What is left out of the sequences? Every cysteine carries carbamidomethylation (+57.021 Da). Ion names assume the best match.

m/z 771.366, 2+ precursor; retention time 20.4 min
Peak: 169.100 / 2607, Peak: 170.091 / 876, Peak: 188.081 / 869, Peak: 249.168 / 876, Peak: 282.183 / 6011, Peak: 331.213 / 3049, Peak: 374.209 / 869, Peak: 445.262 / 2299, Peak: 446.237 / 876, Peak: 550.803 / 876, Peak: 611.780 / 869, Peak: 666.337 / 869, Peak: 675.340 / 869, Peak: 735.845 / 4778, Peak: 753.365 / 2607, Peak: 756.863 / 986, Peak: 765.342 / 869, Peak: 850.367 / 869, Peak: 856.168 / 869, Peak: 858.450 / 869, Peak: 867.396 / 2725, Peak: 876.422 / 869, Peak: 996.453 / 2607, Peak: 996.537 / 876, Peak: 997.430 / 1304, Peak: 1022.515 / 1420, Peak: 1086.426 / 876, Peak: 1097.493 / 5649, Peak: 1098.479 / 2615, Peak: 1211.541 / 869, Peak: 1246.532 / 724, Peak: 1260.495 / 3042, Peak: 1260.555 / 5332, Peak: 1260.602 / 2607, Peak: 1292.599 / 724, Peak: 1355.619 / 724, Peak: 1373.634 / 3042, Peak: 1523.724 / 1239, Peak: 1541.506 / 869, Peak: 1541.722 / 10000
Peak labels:
- 331.213: y3 +GVR
- 446.237: y4 +D
- 666.337: y6 +GY
- 753.365: y7 +S
- 867.396: y8 +N
- 996.453: y9 +E
- 1097.493: y10 +T
- 1260.555: y11 +Y
- 1373.634: y12 +L
- 735.845: y13²⁺ +P
- 169.100: b2 +AP
- 282.183: b3 +L
- 445.262: b4 +Y
- 675.340: b6 +TE
- 876.422: b8 +NS
- 1211.541: b11 +GYD
- 850.367: y8-NH3
- 1355.619: y12-H2O
- 1541.722: precursor
- 374.209: PLY internal
- 1098.479: y10+i
Potential peptides:
1. APLYTENSGYDGVR (confidence 99%)
Molecular formula: C67H100N18O24 | Calculated mass: 1540.7158 Da | Backbone bonds with an ion: 10 of 13 | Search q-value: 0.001 | Measured neutral mass: 1540.717 Da | Residues whose order the peaks leave open: G9-Y10, G12-R14

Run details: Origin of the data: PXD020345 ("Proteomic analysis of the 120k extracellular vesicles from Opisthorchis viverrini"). The biological source of the sample is Opisthorchis viverrini. enzyme=trypsin. Mass spectrometer: TripleTOF 6600.